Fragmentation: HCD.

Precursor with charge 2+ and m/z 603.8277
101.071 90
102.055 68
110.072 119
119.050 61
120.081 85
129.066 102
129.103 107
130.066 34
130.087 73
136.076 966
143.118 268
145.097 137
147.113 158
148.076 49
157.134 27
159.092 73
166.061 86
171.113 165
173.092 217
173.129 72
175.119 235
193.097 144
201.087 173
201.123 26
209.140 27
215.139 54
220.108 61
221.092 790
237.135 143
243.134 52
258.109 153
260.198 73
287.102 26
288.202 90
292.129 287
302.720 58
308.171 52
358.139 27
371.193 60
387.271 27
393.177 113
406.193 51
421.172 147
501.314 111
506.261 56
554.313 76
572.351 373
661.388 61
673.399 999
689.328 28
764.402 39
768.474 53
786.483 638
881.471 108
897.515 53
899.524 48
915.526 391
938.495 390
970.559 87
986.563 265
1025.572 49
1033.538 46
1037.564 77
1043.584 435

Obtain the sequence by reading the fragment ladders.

For the precursor at m/z 603.8277 in charge state 2+, the neutral mass is 1205.641 Da.

With water plus a proton (19.018) as the starting point, the y ladder from the C-terminus reads:
y1 175.119: +156.101 = R
y2 288.202: +113.083 = L/I
y3 387.271: +99.069 = V
y4 501.314: +114.043 = N
y5 572.351: +71.037 = A
y6 673.399: +101.048 = T
y7 786.483: +113.084 = L/I
y8 915.526: +129.043 = E
y9 986.563: +71.037 = A
y10 1043.584: +57.021 = G
From the last y ion to the whole peptide (MH+): 163.06 = Y

b-ion series, N-terminus onward, starting at 1.007 (a proton):
b2 221.092: +220.085 = a gap, perhaps G + Y
b3 292.129: +71.037 = A
b4 421.172: +129.043 = E

The matched sequence, YGAELTANVLR, has a theoretical mass of 1205.640 Da. Note that the steps do not separate L from I.

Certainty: very strong, 99%
Marked peaks: 101.071 = GA-CO internal; 102.055 = immonium E; 129.066 = GA internal; 136.076 = immonium Y; 145.097 = TA-CO internal; 173.092 = TA internal; 175.119 = y1; 193.097 = a2; 201.087 = AE internal; 215.139 = LT internal; 221.092 = b2; 243.134 = EL internal; 258.109 = GAE internal; 288.202 = y2; 292.129 = b3; 371.193 = GAEL internal; 387.271 = y3; 393.177 = a4; 421.172 = b4; 501.314 = y4; 572.351 = y5; 673.399 = y6; 768.474 = y7-H2O; 786.483 = y7; 897.515 = y8-H2O; 915.526 = y8; 986.563 = y9; 1025.572 = y10-H2O; 1043.584 = y10